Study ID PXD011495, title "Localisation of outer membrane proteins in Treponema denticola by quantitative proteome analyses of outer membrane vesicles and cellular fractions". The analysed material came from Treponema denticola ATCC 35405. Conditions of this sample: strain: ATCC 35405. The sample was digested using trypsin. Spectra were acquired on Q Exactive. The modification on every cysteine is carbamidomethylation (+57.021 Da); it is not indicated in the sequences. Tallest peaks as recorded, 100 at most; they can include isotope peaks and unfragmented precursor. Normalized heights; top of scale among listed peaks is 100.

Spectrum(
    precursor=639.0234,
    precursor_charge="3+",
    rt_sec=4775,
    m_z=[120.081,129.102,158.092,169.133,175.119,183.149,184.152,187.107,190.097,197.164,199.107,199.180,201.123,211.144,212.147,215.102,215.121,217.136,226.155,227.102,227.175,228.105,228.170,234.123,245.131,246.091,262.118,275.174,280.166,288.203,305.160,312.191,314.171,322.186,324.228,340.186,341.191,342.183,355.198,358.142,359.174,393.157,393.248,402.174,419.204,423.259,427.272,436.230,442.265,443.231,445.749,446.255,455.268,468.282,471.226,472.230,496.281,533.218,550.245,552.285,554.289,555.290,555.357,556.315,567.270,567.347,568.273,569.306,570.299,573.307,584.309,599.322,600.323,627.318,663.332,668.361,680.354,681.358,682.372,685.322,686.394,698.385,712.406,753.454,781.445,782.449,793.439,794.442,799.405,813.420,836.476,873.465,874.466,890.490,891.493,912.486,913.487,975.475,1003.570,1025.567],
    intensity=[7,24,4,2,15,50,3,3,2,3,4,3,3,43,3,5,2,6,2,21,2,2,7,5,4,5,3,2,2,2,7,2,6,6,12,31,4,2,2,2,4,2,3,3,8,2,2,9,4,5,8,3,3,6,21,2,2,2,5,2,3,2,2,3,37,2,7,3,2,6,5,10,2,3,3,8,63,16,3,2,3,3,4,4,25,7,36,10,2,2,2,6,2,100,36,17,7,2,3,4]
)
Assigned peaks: 175.119 y1, 322.186 y2, 436.230 y3, 567.270 y4, 680.354 y5, 793.439 y6, 890.490 y7, 445.749 y7²⁺, 1003.570 y8, 215.102 b2, 314.171 b3, 442.265 b4, 668.361 b6, 781.445 b7, 912.486 b8, 1025.567 b9, 158.092 y1-NH3, 305.160 y2-NH3, 419.204 y3-NH3, 550.245 y4-NH3, 663.332 y5-NH3, 873.465 y7-NH3, 187.107 a2, 753.454 a7, 183.149 internal IP-CO, 199.107 internal PE-CO, 199.180 internal LI-CO, 211.144 internal IP, 217.136 internal IM-CO, 226.155 internal KP, 227.102 internal PE, 227.175 internal LI, 228.170 internal VK, 234.123 internal NF-CO, 245.131 internal IM, 246.091 internal MN, 262.118 internal NF, 324.228 internal IPL, 340.186 internal PEI, 342.183 internal MIP, 355.198 internal KPE, 359.174 internal IMN, 393.157 internal MNF, 455.268 internal IMIP, 468.282 internal KPEI, 471.226 internal PEIM, 584.309 internal PEIMI, 120.081 imm(F), 184.152 internal IP-CO isotope, 212.147 internal IP isotope, 228.105 internal PE isotope, 341.191 internal PEI isotope, 446.255 y7²⁺ isotope, 472.230 internal PEIM isotope, 568.273 y4 isotope, 681.358 y5 isotope, 782.449 b7 isotope, 794.442 y6 isotope, 874.466 y7-NH3 isotope, 891.493 y7 isotope, 913.487 b8 isotope
Proposed peptides:
1) VDVKPEIMIPLIMNFR: 99%
Elemental formula: C88H147N21O22S2
Precursor error: +0.7 ppm
Intensity explained: 85%
Cleavages seen: 13 of 15
Protein: Pyruvate, phosphate dikinase (TDE_0844, Q73PF5)
Location: 690-705